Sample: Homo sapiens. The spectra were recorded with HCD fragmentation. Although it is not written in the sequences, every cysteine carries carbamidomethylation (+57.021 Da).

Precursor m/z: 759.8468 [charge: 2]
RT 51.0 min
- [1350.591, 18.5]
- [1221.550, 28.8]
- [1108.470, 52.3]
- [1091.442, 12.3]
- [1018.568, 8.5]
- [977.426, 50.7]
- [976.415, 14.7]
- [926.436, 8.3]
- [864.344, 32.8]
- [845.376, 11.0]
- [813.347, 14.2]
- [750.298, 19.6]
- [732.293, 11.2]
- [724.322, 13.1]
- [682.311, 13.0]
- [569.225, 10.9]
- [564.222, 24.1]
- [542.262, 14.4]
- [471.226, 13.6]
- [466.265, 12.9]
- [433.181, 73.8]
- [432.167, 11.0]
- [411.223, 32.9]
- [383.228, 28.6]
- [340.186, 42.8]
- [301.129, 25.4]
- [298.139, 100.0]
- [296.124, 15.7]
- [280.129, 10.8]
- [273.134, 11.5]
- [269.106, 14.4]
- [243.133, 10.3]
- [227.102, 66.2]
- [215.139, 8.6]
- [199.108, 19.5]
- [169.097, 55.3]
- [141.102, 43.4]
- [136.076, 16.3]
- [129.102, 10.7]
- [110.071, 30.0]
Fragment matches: 296.124 y(2); 433.181 y(3); 564.222 y(4); 750.298 y(5); 864.344 y(6); 977.426 y(7); 1108.470 y(8); 1221.550 y(9); 1350.591 y(10); 724.322 y(11)^2+; 169.097 b(2); 298.139 b(3); 411.223 b(4); 542.262 b(5); 1091.442 y(8)-NH3; 280.129 b(3)-H2O; 141.102 a(2); 383.228 a(4); 199.108 internal PE-CO; 215.139 internal EI-CO; 227.102 internal PE; 243.133 internal EI; 269.106 internal MH; 273.134 internal NW-CO; 301.129 internal NW; 340.186 internal PEI; 432.167 internal NWM; 471.226 internal PEIM; 569.225 internal NWMH; 110.071 immonium H; 136.076 immonium Y
Matches:
1) APEIMLNWMHYN, probability 99%
Modified residues: none; Calculated monoisotopic mass: 1517.6795 Da; Precursor mass error: -0.3 ppm; Explained intensity: 90%; Observed mass: 1517.679 Da; Residues whose order the peaks leave open: Y11-N12